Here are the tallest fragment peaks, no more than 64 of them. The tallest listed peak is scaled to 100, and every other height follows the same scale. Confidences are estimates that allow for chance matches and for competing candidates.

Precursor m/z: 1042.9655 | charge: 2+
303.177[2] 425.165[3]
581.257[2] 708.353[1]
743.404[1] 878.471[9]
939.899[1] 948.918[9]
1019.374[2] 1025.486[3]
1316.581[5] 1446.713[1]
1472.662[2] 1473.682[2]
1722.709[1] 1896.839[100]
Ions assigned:
- 303.177: y(3) +GAR
- 708.353: y(6) +YLE
- 878.471: y(8) +GL
- 1316.581: y(11) +YC(cam)N(deam)
- 1472.662: y(13) +GV
- 1896.839: y(17)
- 948.918: y(17)^2
- 939.899: y(17)-H2O^2
- 425.165: PPDD internal
- 581.257: PPDDGV internal
Assignment: TSPPDDGVYC(cam)N(deam)GLYLEGAR
Conf.: fairly high
Modified residues: carbamidomethylation on C10 and deamidation on N11
Monoisotopic mass: 2083.9157 Da
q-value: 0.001
Residues whose order the peaks leave open: T1-S2, P3-D6, G7-V8, Y9-N11, G12-L13, Y14-E16, G17-R19

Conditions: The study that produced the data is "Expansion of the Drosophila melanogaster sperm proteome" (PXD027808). Derived from Drosophila melanogaster. Conditions of this sample: strain: w1118; material: sperm from seminal vesicles; time: 7 days old; medium: cornmeal medium. Protease for the digest: trypsin. Analysis was carried out on Q Exactive.